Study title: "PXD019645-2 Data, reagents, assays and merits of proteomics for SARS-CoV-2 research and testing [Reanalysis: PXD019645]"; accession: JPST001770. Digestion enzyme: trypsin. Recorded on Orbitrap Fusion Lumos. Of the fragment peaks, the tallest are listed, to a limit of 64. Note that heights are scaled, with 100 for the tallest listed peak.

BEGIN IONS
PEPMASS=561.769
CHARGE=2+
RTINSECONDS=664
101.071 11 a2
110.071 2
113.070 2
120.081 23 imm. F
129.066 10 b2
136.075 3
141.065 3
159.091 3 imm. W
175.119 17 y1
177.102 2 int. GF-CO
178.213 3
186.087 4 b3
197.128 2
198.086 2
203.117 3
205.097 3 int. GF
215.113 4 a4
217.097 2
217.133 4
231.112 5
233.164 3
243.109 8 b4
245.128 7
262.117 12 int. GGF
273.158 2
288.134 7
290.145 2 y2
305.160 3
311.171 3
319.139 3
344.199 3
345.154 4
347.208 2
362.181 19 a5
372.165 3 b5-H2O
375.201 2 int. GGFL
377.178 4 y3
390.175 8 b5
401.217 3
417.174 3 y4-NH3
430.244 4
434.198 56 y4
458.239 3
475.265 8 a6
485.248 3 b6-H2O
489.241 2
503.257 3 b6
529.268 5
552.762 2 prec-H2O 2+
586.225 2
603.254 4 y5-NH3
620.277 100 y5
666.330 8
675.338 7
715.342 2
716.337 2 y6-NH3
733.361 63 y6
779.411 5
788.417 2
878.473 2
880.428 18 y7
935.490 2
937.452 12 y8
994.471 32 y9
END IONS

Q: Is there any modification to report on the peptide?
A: None.

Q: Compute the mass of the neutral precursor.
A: 1121.523 Da, which is the difference m/z − 1.00728 multiplied by 2.

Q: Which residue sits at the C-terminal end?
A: Arginine, R.

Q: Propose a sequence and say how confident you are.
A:
  GAGGFLWGSDR	99%

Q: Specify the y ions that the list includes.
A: y1, y2, y3, y4, y5, y6, y7, y8 and y9.

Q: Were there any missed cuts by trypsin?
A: It has none.

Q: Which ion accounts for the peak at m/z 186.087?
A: The peak at m/z 186.087 comes from b3, that is, the first 3 residues (GAG), charge 1+.

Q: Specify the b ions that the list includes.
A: b2, b3, b4, b5 and b6.